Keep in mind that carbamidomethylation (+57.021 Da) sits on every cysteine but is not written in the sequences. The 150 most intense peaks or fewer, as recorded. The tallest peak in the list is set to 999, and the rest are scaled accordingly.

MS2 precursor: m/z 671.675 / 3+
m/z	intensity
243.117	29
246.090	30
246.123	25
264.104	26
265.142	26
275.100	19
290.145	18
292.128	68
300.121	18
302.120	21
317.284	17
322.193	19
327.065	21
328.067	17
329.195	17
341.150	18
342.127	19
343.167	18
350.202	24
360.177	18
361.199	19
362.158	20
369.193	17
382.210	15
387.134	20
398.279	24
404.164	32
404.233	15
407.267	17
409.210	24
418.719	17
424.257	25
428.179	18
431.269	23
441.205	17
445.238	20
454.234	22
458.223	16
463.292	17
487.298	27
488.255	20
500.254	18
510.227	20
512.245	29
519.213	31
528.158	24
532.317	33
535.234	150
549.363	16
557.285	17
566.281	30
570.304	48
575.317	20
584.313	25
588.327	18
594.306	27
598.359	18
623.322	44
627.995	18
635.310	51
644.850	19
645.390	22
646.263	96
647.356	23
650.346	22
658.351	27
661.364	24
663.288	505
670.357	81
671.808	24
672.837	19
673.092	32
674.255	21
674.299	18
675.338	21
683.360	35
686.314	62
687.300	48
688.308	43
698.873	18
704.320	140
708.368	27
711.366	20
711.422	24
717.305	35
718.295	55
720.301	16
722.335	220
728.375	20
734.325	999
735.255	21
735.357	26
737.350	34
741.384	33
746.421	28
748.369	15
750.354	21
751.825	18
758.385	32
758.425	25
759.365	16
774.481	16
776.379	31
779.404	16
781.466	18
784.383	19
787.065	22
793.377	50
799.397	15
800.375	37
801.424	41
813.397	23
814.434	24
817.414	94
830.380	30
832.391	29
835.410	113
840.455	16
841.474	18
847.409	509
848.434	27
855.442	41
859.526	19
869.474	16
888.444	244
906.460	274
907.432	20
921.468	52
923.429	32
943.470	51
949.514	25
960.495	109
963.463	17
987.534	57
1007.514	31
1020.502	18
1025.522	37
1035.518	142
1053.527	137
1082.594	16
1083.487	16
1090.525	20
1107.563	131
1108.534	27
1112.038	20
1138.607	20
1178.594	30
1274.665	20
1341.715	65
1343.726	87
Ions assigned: {"246.090": "internal NM", "275.100": "b2-17", "290.145": "y2", "292.128": "b2", "404.164": "y3-17", "488.255": "b4-18", "535.234": "y4", "646.263": "y5-17", "663.288": "y5", "704.320": "b6-18", "717.305": "y6-17", "722.335": "b6", "734.325": "y6", "817.414": "b7-18", "830.380": "y7-17", "847.409": "y7", "888.444": "b8-18", "906.460": "b8", "943.470": "y8-17", "960.495": "y8", "1035.518": "b9-18", "1053.527": "b9", "1107.563": "y9", "1178.594": "y10", "1274.665": "y11-17"}
Proposed peptides:
- QYITESLAFLLAQNMDR (confidence 99%)
Modifications: none
Theoretical neutral mass: 2012.0037 Da
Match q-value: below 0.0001
From protein: Very long-chain specific acyl-CoA dehydrogenase, mitochondrial (EDS130_LOCUS10205, A0A814AAQ1)
Protein positions: 403-419
Residues whose order the peaks leave open: Q1-Y2, I3-S6, N14-M15, D16-R17

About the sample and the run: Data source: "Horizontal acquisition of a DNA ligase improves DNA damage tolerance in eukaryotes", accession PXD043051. Sample from Adineta vaga. Conditions of this sample: material: whole animal soluble protein extract. Proteins were cut into peptides with trypsin. MS used: timsTOF Pro.